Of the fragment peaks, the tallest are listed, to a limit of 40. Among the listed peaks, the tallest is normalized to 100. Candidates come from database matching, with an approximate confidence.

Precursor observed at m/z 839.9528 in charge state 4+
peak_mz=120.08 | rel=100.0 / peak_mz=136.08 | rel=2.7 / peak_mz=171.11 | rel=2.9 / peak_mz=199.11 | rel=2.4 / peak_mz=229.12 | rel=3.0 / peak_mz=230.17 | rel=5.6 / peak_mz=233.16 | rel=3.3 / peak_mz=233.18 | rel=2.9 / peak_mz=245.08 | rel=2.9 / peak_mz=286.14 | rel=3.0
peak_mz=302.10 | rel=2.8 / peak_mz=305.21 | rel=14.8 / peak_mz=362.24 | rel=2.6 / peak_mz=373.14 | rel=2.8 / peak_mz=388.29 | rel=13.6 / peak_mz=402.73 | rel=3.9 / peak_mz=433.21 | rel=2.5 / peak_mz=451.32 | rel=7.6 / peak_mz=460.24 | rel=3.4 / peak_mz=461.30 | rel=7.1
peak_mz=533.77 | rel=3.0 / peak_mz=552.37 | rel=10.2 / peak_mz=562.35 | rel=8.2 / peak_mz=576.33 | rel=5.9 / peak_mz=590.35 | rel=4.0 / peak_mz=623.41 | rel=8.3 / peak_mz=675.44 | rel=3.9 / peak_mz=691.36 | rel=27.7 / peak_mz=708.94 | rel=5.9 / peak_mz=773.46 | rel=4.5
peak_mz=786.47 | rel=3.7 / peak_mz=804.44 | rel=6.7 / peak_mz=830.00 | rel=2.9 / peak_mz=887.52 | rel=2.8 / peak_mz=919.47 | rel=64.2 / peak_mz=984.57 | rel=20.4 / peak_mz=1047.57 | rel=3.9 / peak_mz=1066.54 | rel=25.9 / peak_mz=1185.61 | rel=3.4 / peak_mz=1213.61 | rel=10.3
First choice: (tmtpro)-GVDDLDFFIGDEAIEK(tmtpro)PTYATK(tmtpro) 0.99
Molecular formula: C135[13C]21H241N27[15N]6O47 | Error: -5.6 ppm | Matched intensity: 90% | Backbone bonds with an ion: 17 of 21 | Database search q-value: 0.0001 | Protein match: Actin-related protein 3 (ACTR3, P61158) | Precursor neutral mass: 3355.782 Da
Assignments:
m/z 120.08: imm. F
m/z 919.47: b6
m/z 691.36: b4
m/z 1066.54: b7
m/z 984.57: y6
m/z 305.21: cleaved tag
m/z 1213.61: b8
m/z 552.37: y2
m/z 623.41: y3
m/z 562.35: internal EK(tmtpro)
m/z 451.32: y1
m/z 461.30: b2
m/z 804.44: b5
m/z 708.94: y7++
m/z 576.33: b3
m/z 773.46: y8++
m/z 675.44: internal IEK(tmtpro)
m/z 786.47: y4
m/z 1185.61: a8
m/z 286.14: internal IGD
m/z 229.12: internal DL
m/z 830.00: y9++
m/z 245.08: internal DE
m/z 171.11: internal IG
m/z 302.10: internal GDE
m/z 373.14: internal GDEA
m/z 887.52: y5
m/z 136.08: imm. Y
m/z 362.24: b1
m/z 433.21: internal FIGD
m/z 199.11: internal PT

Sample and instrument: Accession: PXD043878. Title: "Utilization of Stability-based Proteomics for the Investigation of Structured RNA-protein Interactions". Derived from Homo sapiens. Protease: trypsin. Instrument: Orbitrap Exploris 480, HCD.